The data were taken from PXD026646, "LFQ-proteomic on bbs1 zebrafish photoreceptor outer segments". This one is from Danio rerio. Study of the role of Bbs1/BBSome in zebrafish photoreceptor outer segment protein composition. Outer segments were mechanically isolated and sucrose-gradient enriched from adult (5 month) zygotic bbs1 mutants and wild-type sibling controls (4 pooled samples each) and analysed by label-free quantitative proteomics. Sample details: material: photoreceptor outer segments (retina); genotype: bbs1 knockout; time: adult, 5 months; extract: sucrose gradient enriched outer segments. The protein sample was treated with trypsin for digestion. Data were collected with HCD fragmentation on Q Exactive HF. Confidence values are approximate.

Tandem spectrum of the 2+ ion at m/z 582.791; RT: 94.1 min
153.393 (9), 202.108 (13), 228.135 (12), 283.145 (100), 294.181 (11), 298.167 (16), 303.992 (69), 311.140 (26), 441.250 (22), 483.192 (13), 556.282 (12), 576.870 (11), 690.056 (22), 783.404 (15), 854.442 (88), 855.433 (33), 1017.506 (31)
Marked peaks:
* 228.135 = internal NL
* 283.145 = a2+
* 294.181 = y2+
* 311.140 = b2+
* 441.250 = y3+
* 556.282 = y4+
* 783.404 = y6+
* 854.442 = y7+
* 1017.506 = y8+
Proposed peptides:
- FYANLDFFK, 0.99
Bonds covered: 6 of 8 | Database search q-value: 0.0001 | Protein: ATP-binding cassette, sub-family A (ABC1), member 4a (abca4a, Q6GML4) | Residues: 244-252 | Species: Danio rerio | Order taken from the database: N4-L5, F8-K9